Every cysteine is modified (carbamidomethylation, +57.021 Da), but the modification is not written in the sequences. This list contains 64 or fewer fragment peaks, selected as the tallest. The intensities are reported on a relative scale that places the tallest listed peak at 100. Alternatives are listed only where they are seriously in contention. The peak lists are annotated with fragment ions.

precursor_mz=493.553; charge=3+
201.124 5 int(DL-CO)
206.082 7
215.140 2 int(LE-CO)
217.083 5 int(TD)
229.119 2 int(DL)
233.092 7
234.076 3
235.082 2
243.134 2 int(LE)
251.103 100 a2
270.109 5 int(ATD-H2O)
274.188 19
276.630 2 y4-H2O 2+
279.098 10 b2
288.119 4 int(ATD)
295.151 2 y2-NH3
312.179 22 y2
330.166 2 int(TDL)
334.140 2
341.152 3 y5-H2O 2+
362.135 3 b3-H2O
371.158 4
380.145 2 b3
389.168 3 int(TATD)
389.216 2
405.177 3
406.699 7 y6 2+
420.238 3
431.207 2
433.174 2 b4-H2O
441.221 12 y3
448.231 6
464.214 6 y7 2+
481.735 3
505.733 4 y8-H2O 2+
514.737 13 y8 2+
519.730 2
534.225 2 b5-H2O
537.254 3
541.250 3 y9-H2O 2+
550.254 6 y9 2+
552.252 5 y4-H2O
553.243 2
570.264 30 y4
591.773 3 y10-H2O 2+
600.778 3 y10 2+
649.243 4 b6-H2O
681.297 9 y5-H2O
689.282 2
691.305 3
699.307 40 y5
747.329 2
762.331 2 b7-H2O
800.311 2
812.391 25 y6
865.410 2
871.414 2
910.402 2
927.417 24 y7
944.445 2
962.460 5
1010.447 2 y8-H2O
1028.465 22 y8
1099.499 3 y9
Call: DYTATDLEEEHR (99%)
Chemical formula: C61H91N17O26
Theoretical neutral mass: 1477.6321 Da
Bond coverage: 9 of 11
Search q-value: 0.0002
Order not shown by the fragments: D1-Y2, H11-R12

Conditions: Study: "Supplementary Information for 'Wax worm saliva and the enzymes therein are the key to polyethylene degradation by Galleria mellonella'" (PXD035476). Sample origin: Galleria mellonella. Protease for the digest: trypsin. Instrument: Q Exactive HF.